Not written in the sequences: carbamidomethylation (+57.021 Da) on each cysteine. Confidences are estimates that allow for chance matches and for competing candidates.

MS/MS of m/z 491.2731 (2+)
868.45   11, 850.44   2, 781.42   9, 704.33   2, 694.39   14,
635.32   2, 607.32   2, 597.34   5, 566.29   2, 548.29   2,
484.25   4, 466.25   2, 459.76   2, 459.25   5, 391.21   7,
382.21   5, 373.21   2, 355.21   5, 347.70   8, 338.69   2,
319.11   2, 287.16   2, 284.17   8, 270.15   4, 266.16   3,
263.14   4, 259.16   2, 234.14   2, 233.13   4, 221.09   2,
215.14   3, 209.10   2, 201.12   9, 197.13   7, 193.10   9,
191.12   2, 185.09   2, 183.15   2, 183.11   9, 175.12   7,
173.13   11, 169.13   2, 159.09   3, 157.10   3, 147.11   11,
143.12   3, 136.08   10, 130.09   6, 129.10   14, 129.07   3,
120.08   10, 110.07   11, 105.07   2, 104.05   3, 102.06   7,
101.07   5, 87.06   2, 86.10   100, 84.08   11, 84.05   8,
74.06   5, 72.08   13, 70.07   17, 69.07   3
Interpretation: ISSPLEAHK
Certainty: near certain
Formula: C43H72N12O14
Calculated mass: 980.5291 Da
From protein: Splicing factor 3B subunit 3 (SF3B3, Q15393)
Residues: 154-162
Peptide ends: one end was not made by the enzyme
Fragment annotation: 147.11 = y1 | 284.17 = y2 | 355.21 = y3 | 484.25 = y4 | 597.34 = y5 | 694.39 = y6 | 347.70 = y6++ | 781.42 = y7 | 391.21 = y7++ | 868.45 = y8 | 201.12 = b2 | 129.10 = y1-H2O | 130.09 = y1-NH3 | 266.16 = y2-H2O | 338.69 = y6-H2O++ | 382.21 = y7-H2O++ | 850.44 = y8-H2O | 183.11 = b2-H2O | 270.15 = b3-H2O | 173.13 = a2 | 157.10 = int SP-CO | 185.09 = int SP | 209.10 = int AH | 548.29 = int PLEAH | 70.07 = imm P | 84.05 = imm E-H2O | 84.08 = imm K-NH3 | 86.10 = imm L/I | 102.06 = imm E | 110.07 = imm H

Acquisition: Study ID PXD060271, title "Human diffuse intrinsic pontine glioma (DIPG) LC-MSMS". Source organism: Homo sapiens. The sample: material: cells; extract: anti-Flag immunoprecipitation. Enzyme: trypsin. Instrument: Q Exactive HF, HCD.